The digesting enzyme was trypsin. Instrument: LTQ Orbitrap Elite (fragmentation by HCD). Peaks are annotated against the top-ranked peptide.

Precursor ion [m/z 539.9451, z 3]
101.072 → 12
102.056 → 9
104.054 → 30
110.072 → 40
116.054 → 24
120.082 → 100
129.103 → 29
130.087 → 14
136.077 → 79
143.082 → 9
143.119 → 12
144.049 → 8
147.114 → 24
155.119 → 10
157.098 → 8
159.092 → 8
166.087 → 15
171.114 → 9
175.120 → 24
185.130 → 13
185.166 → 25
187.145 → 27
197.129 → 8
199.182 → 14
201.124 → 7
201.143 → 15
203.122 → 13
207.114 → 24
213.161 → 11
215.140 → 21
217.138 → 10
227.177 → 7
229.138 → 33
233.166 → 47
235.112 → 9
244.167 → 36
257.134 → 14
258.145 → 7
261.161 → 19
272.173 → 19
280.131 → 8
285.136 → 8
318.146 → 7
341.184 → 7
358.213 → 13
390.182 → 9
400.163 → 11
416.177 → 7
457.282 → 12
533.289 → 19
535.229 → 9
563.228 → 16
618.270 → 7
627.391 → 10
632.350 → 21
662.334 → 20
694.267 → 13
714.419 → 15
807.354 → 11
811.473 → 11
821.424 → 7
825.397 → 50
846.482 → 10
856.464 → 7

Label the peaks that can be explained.
y1 +K	147.11
y2 +P	244.17
y3 +N	358.21
y4 +V	457.28
y6 +GL	627.39
y7 +S	714.42
y8 +P	811.47
b4	563.23
b5 +M	694.27
b6 +L	807.35
y1-H2O	129.10
y1-NH3	130.09
y3-NH3	341.18
GL-CO internal	143.12
GL internal	171.11
LV-CO internal	185.17
LV internal	213.16
SGL internal	258.15
FH internal	285.14
DFH internal	400.16
FHM internal	416.18
imm(M)	104.05
imm(H)	110.07
imm(F)	120.08
imm(Y)	136.08

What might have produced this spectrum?
YDFHMLPSGLVNPK, 99%

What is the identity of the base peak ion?
Ion imm(F) is the peak at m/z 120.082: the immonium ion of phenylalanine.

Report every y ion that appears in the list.
y1, y2, y3, y4, y6, y7 and y8.

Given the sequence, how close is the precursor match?
Theory gives m/z 539.9413; the error is then +7.0 ppm.